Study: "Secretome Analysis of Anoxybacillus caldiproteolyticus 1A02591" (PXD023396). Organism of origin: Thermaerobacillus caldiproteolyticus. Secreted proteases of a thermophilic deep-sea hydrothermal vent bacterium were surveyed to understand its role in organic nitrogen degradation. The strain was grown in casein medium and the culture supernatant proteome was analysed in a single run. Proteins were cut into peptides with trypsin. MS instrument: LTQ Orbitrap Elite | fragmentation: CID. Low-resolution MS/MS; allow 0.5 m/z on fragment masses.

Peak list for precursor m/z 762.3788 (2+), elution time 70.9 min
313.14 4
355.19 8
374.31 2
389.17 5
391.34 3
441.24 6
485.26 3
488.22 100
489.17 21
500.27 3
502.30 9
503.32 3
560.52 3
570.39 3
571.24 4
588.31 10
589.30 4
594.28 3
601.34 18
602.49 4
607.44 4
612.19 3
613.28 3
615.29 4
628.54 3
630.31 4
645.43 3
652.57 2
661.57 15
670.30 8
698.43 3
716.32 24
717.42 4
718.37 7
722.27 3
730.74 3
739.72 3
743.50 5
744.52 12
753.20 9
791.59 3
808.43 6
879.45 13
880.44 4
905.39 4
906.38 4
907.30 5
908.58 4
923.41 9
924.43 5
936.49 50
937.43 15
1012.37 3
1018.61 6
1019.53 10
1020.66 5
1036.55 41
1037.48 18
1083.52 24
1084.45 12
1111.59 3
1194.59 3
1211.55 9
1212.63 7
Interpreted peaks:
- b3, 313.14
- y3, 391.34
- b4, 441.24
- y4, 488.22
- y4 13C, 489.17
- b5-18, 570.39
- b5-17, 571.24
- b5, 588.31
- b5 13C, 589.30
- y5, 601.34
- y5 13C, 602.49
- b6, 645.43
- y11^2+, 670.30
- y6-18, 698.43
- y6, 716.32
- y6 13C, 717.42
- parent-18^2+, 753.20
- b7, 808.43
- y7, 879.45
- y7 13C, 880.44
- b8-18, 905.39
- b8, 923.41
- b8 13C, 924.43
- y8, 936.49
- y8 13C, 937.43
- b9-17, 1019.53
- b9-17 13C, 1020.66
- b9, 1036.55
- b9 13C, 1037.48
- y9, 1083.52
- y9 13C, 1084.45
- y10-17, 1194.59
- y10, 1211.55
- y10 13C, 1212.63
Peptide call: LAQQFGYDIPSER
Est. probability: 99%
Modifications: none
Molecular formula: C68H102N18O22
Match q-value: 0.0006
From protein: Mannose-6-phosphate isomerase (HNR31_001148, A0A7V9Z5M8)
Organism: Thermaerobacillus caldiproteolyticus
Measured neutral mass: 1522.743 Da